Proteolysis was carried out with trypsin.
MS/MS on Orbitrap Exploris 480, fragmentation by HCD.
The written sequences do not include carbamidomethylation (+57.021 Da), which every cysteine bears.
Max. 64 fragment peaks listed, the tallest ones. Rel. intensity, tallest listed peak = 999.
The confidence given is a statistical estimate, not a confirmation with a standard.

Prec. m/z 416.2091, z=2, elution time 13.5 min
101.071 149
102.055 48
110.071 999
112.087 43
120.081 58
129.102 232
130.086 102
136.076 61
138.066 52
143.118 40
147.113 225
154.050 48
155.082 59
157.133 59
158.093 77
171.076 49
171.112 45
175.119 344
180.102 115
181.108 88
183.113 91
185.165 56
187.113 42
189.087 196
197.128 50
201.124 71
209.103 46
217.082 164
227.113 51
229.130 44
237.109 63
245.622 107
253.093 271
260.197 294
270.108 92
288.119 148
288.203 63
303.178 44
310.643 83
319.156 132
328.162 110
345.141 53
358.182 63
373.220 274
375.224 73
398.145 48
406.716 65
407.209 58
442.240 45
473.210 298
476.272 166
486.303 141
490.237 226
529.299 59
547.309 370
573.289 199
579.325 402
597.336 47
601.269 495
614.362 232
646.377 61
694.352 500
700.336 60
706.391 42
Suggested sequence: HDYLAGR
Conf.: fairly high
Elemental formula: C36H54N12O11
Theoretical neutral mass: 830.4035 Da
Mass error: +0.2 ppm
Backbone bonds with an ion: 4 of 6
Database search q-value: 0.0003
Neutral mass: 830.404 Da
Order not shown by the fragments: Y3-L4, A5-G6
Peak assignments: 110.07 (immonium H), 112.09 (immonium R-NH3), 136.08 (immonium Y), 158.09 (y1-NH3), 175.12 (y1), 253.09 (b2), 303.18 (y3), 398.15 (b3-H2O), 579.33 (y5), 694.35 (y6)
Looks chimeric with: SRNDQVATDLK [z=3] - 147.11 (y1), 260.20 (y2), 358.18 (b3), 375.22 (y3), 473.21 (b4), 476.27 (y4), 547.31 (y5), 601.27 (b5), 646.38 (y6), 700.34 (b6)